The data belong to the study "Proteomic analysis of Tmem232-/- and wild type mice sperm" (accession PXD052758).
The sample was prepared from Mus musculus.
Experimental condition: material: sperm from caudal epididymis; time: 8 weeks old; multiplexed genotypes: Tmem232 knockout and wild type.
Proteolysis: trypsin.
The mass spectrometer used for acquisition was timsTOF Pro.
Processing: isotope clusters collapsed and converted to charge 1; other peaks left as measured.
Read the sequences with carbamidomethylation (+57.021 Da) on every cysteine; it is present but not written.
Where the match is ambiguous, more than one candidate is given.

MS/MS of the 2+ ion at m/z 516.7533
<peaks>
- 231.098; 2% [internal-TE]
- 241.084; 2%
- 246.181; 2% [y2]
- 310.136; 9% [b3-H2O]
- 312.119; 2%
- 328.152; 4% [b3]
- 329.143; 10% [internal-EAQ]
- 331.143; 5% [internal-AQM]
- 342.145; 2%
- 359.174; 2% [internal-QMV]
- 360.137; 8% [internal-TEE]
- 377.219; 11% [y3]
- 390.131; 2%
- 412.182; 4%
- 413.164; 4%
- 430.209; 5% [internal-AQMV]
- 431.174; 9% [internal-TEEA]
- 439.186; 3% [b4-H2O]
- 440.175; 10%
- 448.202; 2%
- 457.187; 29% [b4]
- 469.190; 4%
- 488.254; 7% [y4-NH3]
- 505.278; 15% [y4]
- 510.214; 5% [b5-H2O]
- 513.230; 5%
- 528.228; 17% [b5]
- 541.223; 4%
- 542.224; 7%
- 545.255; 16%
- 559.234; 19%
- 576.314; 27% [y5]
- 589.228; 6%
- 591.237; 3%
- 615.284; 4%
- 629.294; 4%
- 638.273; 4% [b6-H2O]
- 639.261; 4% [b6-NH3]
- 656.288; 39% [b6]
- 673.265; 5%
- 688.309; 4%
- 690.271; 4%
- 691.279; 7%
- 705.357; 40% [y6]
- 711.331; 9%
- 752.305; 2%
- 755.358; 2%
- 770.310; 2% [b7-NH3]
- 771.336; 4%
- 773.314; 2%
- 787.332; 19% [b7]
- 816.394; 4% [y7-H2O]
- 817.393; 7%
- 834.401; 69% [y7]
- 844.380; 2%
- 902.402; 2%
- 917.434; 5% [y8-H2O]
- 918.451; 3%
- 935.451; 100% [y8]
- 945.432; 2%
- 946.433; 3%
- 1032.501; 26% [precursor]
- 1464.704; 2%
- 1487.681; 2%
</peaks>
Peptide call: PTEEAQMVK, 99%
Modifications: none | Precursor mass error: -3.6 ppm | Explained intensity: 75% | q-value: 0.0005 | Source protein: L-lactate dehydrogenase (Ldhal6b, Q8BVP2) | Protein positions: 360-368 | Protein's organism: Mus musculus | Precursor neutral mass: 1031.492 Da | Peptide ends: one end was not made by the enzyme | Order taken from the database: V8-K9